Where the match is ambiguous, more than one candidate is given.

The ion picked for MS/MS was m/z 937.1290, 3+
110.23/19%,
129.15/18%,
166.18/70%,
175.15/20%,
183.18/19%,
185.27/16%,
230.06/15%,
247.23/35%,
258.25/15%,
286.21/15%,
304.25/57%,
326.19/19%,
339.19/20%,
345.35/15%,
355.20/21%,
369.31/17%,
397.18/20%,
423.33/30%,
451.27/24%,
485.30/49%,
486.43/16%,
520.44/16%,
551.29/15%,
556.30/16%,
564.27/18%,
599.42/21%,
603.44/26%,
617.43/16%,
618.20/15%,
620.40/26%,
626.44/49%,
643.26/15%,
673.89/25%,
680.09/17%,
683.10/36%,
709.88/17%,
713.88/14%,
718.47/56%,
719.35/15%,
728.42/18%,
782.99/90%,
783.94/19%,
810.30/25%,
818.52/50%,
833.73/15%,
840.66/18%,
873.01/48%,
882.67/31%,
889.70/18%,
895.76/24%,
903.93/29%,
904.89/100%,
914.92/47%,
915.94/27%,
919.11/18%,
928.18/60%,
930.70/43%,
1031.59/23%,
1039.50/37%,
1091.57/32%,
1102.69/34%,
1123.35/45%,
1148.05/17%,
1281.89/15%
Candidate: AEGHNFK[Carbamidomethyl]AQPDLAEAAATTTENPLQK
Confidence in the match: 0.50
Also possible: AEGH[Carbamidomethyl]NFKAQPDLAEAAATTTENPLQK 0.15
Localization is not certain.
Fragment ions (best match):
| m/z | ion |
|---|---|
| 110.23 | imm. H |
| 129.15 | y1-H2O |
| 183.18 | b2-H2O |
| 230.06 | a3 |
| 258.25 | b3 or y2-NH3 |
| 485.30 | y4 |
| 486.43 | y4 13C |
| 599.42 | y5 |
| 728.42 | y6 |
| 930.70 | y8 |
| 1031.59 | y9 |
| 1102.69 | y10 |

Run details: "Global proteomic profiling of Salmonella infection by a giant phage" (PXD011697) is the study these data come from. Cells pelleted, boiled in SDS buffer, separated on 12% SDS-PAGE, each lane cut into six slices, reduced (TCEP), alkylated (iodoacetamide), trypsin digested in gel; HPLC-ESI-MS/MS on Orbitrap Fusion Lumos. Recorded for this sample: organism: Salmonella enterica serovar Typhimurium; material: cells; medium: M9CA medium with glucose. Protease for the digest: trypsin. Data were collected on Orbitrap Fusion Lumos. Fragment tolerance: 0.5 m/z.